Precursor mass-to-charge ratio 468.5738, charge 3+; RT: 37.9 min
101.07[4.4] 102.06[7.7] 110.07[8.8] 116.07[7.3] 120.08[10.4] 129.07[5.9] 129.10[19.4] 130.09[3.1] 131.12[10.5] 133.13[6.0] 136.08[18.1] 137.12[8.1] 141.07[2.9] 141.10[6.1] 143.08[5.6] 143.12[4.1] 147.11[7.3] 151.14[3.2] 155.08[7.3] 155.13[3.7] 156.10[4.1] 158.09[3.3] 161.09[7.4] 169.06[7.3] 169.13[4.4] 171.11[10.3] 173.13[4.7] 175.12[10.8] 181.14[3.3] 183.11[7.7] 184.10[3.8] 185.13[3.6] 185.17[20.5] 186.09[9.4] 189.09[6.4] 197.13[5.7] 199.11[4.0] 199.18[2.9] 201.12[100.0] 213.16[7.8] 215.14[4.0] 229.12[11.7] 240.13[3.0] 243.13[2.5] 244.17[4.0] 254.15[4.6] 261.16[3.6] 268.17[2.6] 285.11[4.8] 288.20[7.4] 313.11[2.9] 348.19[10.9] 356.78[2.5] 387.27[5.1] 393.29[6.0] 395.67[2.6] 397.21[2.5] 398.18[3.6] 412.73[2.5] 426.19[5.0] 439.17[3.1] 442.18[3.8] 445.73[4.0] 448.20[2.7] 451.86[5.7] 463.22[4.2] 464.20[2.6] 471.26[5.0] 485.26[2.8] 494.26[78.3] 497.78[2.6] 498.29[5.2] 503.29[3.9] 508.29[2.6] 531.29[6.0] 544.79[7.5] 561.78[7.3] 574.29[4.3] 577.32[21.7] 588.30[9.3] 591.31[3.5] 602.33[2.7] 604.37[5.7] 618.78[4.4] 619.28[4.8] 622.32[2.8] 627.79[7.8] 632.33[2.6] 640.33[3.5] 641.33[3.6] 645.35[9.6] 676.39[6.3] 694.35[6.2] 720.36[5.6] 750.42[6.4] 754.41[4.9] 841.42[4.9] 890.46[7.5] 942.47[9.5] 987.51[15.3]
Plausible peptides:
* DLSTPGLEKDSGGK, probability 99%
Modified residues: none | Mass error: +4.0 ppm | Intensity explained: 42% | Species: Homo sapiens | Neutral mass: 1402.700 Da
Fragment assignments: 147.11 y1 | 261.16 y3 | 348.19 y4 | 463.22 y5 | 591.31 y6 | 720.36 y7 | 890.46 y9 | 445.73 y9^2+ | 987.51 y10 | 494.26 y10^2+ | 544.79 y11^2+ | 588.30 y12^2+ | 229.12 b2 | 471.26 b9^2+ | 129.10 y1-H2O | 130.09 y1-NH3 | 574.29 y6-NH3 | 485.26 y10-H2O^2+ | 201.12 a2 | 268.17 internal PGL | 397.21 internal PGLE | 640.33 internal PGLEKD | 102.06 immonium E

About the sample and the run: Sample species: Homo sapiens. Conditions of this sample: strain: SH-SY5Y; material: cells; genotype: tetracycline-inducible TrkA expression, induced; treatment: NGF, unstimulated control (SILAC mix); method: Q Exactive, triple SILAC labelling; extract: TrkA interactome pull-down; silac time points: 0, 5, 10 min. Protease: trypsin. The spectra were recorded with HCD fragmentation.